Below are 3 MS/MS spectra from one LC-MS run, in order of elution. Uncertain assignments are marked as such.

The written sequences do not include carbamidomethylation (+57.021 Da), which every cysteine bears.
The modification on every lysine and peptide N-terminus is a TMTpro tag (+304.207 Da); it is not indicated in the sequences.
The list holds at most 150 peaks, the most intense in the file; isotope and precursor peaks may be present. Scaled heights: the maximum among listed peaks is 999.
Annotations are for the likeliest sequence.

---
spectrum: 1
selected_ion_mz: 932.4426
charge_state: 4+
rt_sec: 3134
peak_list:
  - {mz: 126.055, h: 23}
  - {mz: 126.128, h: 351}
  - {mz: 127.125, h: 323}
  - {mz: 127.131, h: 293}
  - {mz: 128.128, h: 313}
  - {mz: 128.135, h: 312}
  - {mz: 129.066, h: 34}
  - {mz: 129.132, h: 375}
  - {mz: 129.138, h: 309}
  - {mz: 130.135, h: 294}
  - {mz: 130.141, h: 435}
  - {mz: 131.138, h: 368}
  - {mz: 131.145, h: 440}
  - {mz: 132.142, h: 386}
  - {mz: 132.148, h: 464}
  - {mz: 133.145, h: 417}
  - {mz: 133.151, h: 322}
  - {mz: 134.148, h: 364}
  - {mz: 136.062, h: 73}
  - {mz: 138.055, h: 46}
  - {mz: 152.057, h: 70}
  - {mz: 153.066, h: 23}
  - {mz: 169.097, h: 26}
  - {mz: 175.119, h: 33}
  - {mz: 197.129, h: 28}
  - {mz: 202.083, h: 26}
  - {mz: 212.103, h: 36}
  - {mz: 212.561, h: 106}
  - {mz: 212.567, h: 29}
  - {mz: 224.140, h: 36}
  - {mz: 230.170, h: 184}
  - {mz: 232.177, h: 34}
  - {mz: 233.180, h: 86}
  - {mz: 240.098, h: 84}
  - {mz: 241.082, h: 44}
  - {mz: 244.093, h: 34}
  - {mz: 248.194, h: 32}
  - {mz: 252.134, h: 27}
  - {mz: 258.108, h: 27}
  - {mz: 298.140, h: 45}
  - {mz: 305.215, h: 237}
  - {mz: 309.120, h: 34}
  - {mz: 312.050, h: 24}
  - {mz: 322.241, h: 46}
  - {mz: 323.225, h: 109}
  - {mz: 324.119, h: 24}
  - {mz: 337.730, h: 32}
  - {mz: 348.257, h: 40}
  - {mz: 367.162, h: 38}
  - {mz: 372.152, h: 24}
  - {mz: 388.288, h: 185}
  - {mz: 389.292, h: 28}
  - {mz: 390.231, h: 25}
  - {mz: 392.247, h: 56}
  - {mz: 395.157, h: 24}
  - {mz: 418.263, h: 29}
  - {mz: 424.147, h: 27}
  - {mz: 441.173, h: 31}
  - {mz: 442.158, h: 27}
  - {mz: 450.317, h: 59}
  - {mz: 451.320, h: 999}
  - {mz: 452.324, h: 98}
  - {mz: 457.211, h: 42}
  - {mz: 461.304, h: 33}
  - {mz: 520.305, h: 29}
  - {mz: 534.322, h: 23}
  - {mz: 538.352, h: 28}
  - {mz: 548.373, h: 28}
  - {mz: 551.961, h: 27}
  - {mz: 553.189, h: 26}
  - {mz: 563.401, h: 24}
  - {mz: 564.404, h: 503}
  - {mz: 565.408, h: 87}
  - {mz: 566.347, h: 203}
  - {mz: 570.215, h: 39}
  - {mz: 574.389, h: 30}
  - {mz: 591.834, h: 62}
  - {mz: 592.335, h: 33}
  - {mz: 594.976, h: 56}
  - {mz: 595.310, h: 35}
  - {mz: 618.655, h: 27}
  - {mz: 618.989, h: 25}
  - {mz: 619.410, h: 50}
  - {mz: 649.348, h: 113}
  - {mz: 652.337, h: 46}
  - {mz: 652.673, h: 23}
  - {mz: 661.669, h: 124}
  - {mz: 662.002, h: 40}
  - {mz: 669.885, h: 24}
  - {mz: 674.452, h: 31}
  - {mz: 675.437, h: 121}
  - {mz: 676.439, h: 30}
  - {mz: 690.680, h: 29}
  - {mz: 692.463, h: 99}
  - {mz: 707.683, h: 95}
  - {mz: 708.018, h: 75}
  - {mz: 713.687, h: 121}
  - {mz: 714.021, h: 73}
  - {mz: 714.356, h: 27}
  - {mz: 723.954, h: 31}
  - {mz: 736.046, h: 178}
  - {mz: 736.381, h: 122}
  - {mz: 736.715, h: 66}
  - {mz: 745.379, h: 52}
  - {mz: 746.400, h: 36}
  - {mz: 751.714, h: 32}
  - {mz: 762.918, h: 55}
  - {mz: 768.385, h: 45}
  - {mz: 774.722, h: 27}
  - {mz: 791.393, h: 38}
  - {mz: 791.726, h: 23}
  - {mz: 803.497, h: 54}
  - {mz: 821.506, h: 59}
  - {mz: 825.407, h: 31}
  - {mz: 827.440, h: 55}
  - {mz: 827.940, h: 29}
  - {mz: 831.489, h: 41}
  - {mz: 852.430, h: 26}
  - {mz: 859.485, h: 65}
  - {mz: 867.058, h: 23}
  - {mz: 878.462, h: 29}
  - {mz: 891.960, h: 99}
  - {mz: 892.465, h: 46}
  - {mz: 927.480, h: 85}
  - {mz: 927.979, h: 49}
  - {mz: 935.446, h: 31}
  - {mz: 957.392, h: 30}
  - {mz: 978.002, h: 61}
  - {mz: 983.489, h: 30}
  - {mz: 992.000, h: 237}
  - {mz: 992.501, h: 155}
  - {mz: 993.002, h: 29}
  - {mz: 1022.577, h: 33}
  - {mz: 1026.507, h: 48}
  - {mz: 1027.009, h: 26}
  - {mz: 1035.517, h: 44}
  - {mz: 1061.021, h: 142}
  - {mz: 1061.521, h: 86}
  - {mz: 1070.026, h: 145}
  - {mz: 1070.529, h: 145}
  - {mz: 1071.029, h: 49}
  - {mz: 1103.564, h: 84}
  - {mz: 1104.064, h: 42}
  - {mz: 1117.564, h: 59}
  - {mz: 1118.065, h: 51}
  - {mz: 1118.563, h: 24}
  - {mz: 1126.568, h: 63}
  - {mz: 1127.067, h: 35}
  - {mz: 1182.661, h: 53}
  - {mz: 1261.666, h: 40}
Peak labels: 126.13 -> reporter | 127.13 -> reporter | 127.13 -> reporter | 128.13 -> reporter | 128.14 -> reporter | 129.13 -> reporter | 129.14 -> reporter | 130.14 -> reporter | 130.14 -> reporter | 131.14 -> reporter | 131.15 -> reporter | 132.14 -> reporter | 132.15 -> reporter | 133.15 -> reporter | 133.15 -> reporter | 134.15 -> reporter | 202.08 -> int SN | 240.10 -> int EQ-H2O | 244.09 -> int NE | 258.11 -> int EQ | 305.22 -> tag ion | 372.15 -> int NEQ | 392.25 -> b(1) | 451.32 -> y(1) | 452.32 -> y(1) M+1 | 534.32 -> b(4)++ | 551.96 -> b(9)+++ | 564.40 -> y(2) | 565.41 -> y(2) M+1 | 591.83 -> b(5)++ | 592.34 -> b(5)++ M+1 | 594.98 -> b(10)+++ | 595.31 -> b(10)+++ M+1 | 618.66 -> b(11)+++ | 618.99 -> b(11)+++ M+1 | 661.67 -> b(12)+++ | 662.00 -> b(12)+++ M+1 | 669.89 -> b(6)++ | 674.45 -> y(3)-H2O | 675.44 -> y(3)-NH3 | 676.44 -> y(3)-NH3 M+1 | 690.68 -> b(13)+++ | 692.46 -> y(3) | 762.92 -> b(8)++ | 803.50 -> y(4)-H2O | 821.51 -> y(4) | 827.44 -> b(9)++ | 827.94 -> b(9)++ M+1 | 891.96 -> b(10)++ | 892.47 -> b(10)++ M+1 | 927.48 -> b(11)++ | 927.98 -> b(11)++ M+1 | 983.49 -> b(12)-NH3++ | 992.00 -> b(12)++ | 992.50 -> b(12)++ M+1 | 993.00 -> b(12)++ M+2 | 1022.58 -> y(6) | 1026.51 -> b(13)-H2O++ | 1027.01 -> b(13)-H2O++ M+1 | 1035.52 -> b(13)++ | 1070.03 -> b(14)-H3PO4++ | 1070.53 -> b(14)-H3PO4++ M+1 | 1071.03 -> b(14)-H3PO4++ M+2 | 1126.57 -> b(15)-H3PO4++ | 1127.07 -> b(15)-H3PO4++ M+1 | 1182.66 -> b(5)
Peptide: SKNEDRGEEEAESS[+79.9663]IS[+79.9663]STSNEQLK, doubtful, 20%; or SKNEDRGEEEAESS[+79.9663]ISS[+79.9663]TSNEQLK, doubtful, 20%; or SKNEDRGEEEAESS[+79.9663]ISST[+79.9663]SNEQLK, doubtful, 15%; or SKNEDRGEEEAES[+79.9663]SIS[+79.9663]STSNEQLK, doubtful, 10%

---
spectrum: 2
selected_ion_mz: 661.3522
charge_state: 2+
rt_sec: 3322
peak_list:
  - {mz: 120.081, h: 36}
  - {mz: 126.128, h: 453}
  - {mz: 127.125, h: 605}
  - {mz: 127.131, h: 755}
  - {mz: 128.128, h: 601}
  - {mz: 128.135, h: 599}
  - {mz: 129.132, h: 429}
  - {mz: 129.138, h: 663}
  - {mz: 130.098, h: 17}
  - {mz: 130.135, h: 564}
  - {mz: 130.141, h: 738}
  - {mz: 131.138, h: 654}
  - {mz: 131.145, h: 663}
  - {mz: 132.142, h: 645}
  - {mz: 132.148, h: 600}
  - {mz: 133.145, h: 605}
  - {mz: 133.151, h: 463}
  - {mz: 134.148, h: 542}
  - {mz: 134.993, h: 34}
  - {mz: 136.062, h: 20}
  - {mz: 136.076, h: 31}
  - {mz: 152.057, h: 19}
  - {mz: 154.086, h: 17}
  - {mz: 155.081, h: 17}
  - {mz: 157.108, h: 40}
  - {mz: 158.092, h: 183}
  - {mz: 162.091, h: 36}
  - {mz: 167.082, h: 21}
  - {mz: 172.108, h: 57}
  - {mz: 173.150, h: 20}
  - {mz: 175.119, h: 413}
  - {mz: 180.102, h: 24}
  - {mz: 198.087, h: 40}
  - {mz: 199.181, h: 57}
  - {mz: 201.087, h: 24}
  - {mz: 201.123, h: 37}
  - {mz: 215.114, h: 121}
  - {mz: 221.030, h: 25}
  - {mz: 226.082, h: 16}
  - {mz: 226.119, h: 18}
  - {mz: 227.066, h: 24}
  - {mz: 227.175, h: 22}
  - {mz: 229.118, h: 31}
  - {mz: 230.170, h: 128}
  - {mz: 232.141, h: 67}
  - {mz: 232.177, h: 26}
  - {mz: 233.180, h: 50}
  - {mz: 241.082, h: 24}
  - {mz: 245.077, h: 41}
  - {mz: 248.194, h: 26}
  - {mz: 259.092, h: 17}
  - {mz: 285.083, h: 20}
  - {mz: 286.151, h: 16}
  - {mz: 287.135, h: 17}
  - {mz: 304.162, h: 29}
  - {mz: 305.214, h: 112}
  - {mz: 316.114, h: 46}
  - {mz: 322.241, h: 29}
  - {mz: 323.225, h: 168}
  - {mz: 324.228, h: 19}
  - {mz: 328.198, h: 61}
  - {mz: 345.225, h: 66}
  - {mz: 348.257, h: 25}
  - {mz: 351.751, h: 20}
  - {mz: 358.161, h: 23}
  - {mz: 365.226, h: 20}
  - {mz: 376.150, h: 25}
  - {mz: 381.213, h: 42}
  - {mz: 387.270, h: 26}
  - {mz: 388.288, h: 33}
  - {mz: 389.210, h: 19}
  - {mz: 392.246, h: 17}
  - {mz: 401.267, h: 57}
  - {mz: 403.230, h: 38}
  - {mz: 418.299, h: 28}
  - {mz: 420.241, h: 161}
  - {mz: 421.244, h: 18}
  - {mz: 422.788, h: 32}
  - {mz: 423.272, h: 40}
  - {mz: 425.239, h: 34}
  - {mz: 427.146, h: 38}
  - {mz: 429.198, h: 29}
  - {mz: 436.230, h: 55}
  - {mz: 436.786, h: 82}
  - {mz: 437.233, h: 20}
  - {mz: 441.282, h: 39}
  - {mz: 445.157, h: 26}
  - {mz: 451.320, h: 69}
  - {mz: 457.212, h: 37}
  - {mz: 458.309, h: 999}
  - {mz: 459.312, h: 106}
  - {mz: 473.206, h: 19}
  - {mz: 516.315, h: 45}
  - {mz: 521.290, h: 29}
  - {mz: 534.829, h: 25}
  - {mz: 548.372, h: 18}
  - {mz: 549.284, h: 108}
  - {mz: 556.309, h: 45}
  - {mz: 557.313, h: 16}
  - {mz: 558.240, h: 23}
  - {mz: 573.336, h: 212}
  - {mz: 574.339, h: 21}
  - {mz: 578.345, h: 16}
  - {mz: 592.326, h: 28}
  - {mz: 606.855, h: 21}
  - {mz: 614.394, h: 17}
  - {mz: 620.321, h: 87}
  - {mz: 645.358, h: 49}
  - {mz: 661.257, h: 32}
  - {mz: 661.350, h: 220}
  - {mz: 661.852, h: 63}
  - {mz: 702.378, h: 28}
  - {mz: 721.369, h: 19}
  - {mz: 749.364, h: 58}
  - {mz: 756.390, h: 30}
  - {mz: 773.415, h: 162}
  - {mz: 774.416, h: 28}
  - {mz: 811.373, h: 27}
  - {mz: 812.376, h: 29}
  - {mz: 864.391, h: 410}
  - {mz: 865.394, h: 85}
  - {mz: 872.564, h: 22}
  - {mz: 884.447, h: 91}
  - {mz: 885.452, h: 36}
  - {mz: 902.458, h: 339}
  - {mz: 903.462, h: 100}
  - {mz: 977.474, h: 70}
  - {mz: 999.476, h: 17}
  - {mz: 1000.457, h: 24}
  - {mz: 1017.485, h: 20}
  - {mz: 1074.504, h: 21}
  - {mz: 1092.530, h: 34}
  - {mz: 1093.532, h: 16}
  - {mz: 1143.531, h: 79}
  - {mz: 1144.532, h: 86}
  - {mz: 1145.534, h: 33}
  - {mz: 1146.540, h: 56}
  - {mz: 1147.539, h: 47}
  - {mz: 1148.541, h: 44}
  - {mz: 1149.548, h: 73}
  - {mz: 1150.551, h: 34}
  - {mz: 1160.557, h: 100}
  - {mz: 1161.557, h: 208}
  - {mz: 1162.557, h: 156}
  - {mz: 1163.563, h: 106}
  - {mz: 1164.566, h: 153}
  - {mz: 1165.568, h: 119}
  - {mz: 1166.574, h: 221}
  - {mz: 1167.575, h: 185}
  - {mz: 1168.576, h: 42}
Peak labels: 126.13 -> reporter | 127.13 -> reporter | 127.13 -> reporter | 128.13 -> reporter | 128.14 -> reporter | 129.13 -> reporter | 129.14 -> reporter | 130.14 -> reporter | 130.14 -> reporter | 131.14 -> reporter | 131.15 -> reporter | 132.14 -> reporter | 132.15 -> reporter | 133.15 -> reporter | 133.15 -> reporter | 134.15 -> reporter | 157.11 -> y(1)-H2O | 158.09 -> y(1)-NH3 | 175.12 -> y(1) | 199.18 -> int LL-CO | 201.09 -> int EA | 201.12 -> int DL-CO | 215.11 -> y(2)-NH3 | 227.07 -> int ED-H2O | 227.18 -> int LL | 229.12 -> int DL | 232.14 -> y(2) | 245.08 -> int ED | 305.21 -> tag ion | 316.11 -> int AED | 328.20 -> y(3)-NH3 | 345.23 -> y(3) | 358.16 -> int EDL | 392.25 -> a(1) | 420.24 -> b(1) | 421.24 -> b(1) M+1 | 429.20 -> int AEDL | 441.28 -> y(4)-NH3 | 445.16 -> int EAED | 458.31 -> y(4) | 459.31 -> y(4) M+1 | 521.29 -> a(2) | 549.28 -> b(2) | 556.31 -> y(5)-NH3 | 557.31 -> y(5)-NH3 M+1 | 573.34 -> y(5) | 574.34 -> y(5) M+1 | 592.33 -> a(3) | 620.32 -> b(3) | 661.35 -> p++ | 661.85 -> p++ M+1 | 702.38 -> y(6) | 721.37 -> a(4) | 749.36 -> b(4) | 756.39 -> y(7)-NH3 | 773.42 -> y(7) | 774.42 -> y(7) M+1 | 864.39 -> b(5) | 865.39 -> b(5) M+1 | 884.45 -> y(8)-H2O | 885.45 -> y(8)-H2O M+1 | 902.46 -> y(8) | 903.46 -> y(8) M+1 | 977.47 -> b(6)
Peptide: DEAEDLLGR, confident, 99%

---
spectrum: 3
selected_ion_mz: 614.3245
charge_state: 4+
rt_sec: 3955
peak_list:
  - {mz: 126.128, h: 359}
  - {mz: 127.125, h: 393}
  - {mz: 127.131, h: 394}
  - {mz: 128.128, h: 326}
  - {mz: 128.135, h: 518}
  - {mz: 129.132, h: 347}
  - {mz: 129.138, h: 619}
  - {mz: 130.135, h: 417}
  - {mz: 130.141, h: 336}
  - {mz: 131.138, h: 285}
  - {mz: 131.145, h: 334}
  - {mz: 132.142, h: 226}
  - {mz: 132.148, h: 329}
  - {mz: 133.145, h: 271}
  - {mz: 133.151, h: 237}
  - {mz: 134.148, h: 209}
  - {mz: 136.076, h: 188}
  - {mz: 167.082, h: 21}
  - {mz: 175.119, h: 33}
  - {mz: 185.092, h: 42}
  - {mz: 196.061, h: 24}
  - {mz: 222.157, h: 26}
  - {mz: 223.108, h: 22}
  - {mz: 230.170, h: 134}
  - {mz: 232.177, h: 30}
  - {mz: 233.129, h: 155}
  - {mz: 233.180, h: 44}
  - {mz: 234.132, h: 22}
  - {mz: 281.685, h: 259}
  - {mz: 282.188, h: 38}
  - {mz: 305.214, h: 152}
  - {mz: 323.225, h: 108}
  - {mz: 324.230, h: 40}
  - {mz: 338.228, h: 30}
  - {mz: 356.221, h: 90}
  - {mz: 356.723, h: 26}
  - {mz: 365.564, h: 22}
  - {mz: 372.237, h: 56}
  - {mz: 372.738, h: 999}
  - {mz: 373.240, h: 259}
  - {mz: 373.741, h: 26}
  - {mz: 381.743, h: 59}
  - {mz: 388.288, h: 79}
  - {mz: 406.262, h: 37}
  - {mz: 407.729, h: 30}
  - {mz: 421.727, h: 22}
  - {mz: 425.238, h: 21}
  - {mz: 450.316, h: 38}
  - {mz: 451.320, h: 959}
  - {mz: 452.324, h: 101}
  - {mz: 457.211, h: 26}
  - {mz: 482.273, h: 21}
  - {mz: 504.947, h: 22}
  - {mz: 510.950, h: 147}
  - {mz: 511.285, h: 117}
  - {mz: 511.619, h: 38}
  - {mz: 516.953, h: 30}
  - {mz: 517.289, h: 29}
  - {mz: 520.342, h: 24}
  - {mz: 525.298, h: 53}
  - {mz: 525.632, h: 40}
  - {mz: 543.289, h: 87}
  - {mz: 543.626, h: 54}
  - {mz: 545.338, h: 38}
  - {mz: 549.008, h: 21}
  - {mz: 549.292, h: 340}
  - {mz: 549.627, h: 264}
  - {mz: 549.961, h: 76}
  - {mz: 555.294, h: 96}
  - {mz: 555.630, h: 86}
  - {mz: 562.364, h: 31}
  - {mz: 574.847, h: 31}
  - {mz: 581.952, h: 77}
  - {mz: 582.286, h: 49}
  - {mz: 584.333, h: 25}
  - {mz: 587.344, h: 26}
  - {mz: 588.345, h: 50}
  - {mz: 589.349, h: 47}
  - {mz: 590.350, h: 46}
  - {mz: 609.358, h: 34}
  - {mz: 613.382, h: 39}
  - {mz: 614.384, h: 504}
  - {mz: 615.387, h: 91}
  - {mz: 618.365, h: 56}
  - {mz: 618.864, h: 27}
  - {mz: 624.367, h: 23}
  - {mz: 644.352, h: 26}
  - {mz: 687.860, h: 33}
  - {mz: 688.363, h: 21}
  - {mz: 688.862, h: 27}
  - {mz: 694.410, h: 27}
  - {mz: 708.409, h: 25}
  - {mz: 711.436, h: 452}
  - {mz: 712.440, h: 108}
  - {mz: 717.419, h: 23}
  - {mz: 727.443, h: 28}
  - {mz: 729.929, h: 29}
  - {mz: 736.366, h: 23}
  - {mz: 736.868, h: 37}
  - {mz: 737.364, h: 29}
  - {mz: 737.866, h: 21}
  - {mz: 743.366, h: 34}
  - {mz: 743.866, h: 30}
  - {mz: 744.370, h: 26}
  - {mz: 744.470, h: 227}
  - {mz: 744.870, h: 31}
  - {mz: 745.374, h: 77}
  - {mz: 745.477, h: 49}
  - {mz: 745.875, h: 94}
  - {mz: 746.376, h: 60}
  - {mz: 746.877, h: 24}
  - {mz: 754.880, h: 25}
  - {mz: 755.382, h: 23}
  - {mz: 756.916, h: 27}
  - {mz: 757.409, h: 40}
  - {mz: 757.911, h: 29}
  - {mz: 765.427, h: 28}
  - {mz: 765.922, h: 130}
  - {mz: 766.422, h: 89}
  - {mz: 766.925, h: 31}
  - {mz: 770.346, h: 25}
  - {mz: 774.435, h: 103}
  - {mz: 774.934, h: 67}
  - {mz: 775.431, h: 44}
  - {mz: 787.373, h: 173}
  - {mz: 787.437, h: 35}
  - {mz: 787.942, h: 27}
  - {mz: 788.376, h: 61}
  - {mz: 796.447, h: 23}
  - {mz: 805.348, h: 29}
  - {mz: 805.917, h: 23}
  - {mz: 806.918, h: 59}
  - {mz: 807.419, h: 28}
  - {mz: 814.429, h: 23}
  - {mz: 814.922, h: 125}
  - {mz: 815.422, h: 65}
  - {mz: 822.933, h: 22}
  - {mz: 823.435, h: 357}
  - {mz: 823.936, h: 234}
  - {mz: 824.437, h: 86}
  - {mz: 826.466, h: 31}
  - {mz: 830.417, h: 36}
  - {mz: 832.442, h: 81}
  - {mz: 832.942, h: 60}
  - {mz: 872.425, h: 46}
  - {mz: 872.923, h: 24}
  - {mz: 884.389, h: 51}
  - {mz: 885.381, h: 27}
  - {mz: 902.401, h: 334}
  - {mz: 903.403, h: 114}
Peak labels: 126.13 -> reporter | 127.13 -> reporter | 127.13 -> reporter | 128.13 -> reporter | 128.14 -> reporter | 129.13 -> reporter | 129.14 -> reporter | 130.14 -> reporter | 130.14 -> reporter | 131.14 -> reporter | 131.15 -> reporter | 132.14 -> reporter | 132.15 -> reporter | 133.15 -> reporter | 133.15 -> reporter | 134.15 -> reporter | 136.08 -> Y immonium | 281.69 -> b(2)++ | 282.19 -> b(2)++ M+1 | 305.21 -> tag ion | 338.23 -> b(3)++ | 356.22 -> y(3)++ | 356.72 -> y(3)++ M+1 | 372.74 -> b(4)-H3PO4++ | 373.24 -> b(4)-H3PO4++ M+1 | 373.74 -> b(4)-H3PO4++ M+2 | 406.26 -> b(1) | 421.73 -> b(4)++ | 451.32 -> y(1) | 452.32 -> y(1) M+1 | 545.34 -> b(2)-NH3 | 562.36 -> b(2) | 581.95 -> b(12)+++ | 582.29 -> b(12)+++ M+1 | 694.41 -> y(3)-NH3 | 708.41 -> b(10)-H3PO4++ | 711.44 -> y(3) | 712.44 -> y(3) M+1 | 744.47 -> b(4)-H3PO4 | 745.48 -> b(4)-H3PO4 M+1 | 765.92 -> b(11)-H3PO4++ | 766.42 -> b(11)-H3PO4++ M+1 | 766.93 -> b(11)-H3PO4++ M+2 | 806.92 -> y(11)++ | 807.42 -> y(11)++ M+1 | 823.44 -> b(12)-H3PO4++ | 823.94 -> b(12)-H3PO4++ M+1 | 824.44 -> b(12)-H3PO4++ M+2 | 826.47 -> y(4) | 872.43 -> b(12)++ | 872.92 -> b(12)++ M+1
Peptide: TRLS[+79.9663]PPRASYDDPYK, confident, 99%

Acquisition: Organism of origin: Mus musculus. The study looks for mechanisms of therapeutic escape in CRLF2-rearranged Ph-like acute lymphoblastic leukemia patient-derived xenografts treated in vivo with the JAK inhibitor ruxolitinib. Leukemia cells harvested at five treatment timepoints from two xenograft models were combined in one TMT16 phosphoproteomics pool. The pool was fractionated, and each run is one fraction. Sample details: run type: fraction series; material: leukemia cells from xenograft; health: CRLF2-rearranged Ph-like B-cell acute lymphoblastic leukemia; treatment: ruxolitinib in vivo; extract: TiO2 phosphopeptide enrichment; mixed channels: ruxolitinib 0, 3, 7, 28, 56 days in two xenograft models; fraction: 19. The proteins had been digested by trypsin. Setup: Q Exactive HF, HCD.